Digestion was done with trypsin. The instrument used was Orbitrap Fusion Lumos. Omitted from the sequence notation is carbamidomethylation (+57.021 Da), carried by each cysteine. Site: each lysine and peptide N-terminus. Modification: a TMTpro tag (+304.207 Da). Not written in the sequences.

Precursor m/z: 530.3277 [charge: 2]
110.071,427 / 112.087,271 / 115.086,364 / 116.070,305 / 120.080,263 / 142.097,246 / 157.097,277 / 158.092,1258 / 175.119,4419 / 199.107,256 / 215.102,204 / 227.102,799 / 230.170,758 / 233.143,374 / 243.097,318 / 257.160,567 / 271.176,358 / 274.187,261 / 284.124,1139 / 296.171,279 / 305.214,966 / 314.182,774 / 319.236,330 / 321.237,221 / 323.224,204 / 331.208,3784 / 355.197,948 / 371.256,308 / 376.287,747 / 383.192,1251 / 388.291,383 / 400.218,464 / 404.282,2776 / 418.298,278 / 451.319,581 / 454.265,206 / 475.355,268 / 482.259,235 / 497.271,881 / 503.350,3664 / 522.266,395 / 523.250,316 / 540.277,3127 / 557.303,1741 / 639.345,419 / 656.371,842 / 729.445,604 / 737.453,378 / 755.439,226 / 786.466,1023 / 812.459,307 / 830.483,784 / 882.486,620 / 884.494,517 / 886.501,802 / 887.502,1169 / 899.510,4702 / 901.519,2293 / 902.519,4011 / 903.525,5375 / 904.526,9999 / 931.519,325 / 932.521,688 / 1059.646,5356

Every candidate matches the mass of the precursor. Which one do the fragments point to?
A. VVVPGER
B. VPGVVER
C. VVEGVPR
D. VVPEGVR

Answer: D

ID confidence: 98%
Interpreted peaks:
1059.646 → p
175.119 → y1
331.208 → y3
503.350 → b2
540.277 → y5-NH3
404.282 → b1
557.303 → y5
158.092 → y1-NH3
383.192 → int(VPEG)
284.124 → int(PEG)
786.466 → b5
305.214 → cleaved tag
656.371 → y6
314.182 → y3-NH3
376.287 → a1
729.445 → b4
257.160 → y2-NH3
639.345 → y6-NH3
112.087 → imm R-NH3
475.355 → a2
274.187 → y2